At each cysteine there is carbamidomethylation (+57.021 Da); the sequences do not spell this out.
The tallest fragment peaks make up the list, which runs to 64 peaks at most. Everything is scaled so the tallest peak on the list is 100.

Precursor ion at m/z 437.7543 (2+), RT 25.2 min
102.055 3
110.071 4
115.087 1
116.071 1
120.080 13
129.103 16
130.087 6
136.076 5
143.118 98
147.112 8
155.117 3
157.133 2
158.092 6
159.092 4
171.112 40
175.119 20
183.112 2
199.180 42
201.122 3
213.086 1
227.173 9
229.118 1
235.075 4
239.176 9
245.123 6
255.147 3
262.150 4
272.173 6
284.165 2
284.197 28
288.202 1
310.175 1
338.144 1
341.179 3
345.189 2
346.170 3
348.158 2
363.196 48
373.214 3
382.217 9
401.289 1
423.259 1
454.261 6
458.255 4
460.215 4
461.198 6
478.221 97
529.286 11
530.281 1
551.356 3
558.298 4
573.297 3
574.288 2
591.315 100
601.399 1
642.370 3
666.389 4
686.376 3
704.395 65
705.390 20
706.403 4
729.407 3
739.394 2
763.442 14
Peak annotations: y5 = 591.315 | a2 = 143.118 | y4 = 478.221 | y6 = 704.395 | y3 = 363.196 | LL-CO internal = 199.180 | b2 = 171.112 | b3 = 284.197 | y1 = 175.119 | LL internal = 227.173 | y2-NH3 = 245.123 | y1-NH3 = 158.092 | y4-NH3 = 461.198 | y4-H2O = 460.215 | y2 = 262.150 | y5-H2O = 573.297 | y3-NH3 = 346.170 | y6-H2O = 686.376 | ID-CO internal = 201.122 | y3-H2O = 345.189 | y5-NH3 = 574.288 | ID internal = 229.118
Suggested sequence: GLLIDTSR
Reliability: 0.99
PTMs: none
Calculated mass: 873.4920 Da
Precursor error: +2.4 ppm
Share of listed intensity explained: 75%
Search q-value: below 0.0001

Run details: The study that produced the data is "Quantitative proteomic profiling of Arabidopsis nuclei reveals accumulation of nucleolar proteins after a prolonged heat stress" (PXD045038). The sample is from Arabidopsis thaliana. Sample details: strain: Col-0; material: seedling nuclei; time: 15-day-old seedlings; medium: MS medium with 1% sucrose; extract: nuclear protein extract. Peptides were generated by digestion with trypsin. Instrument: Q Exactive Plus.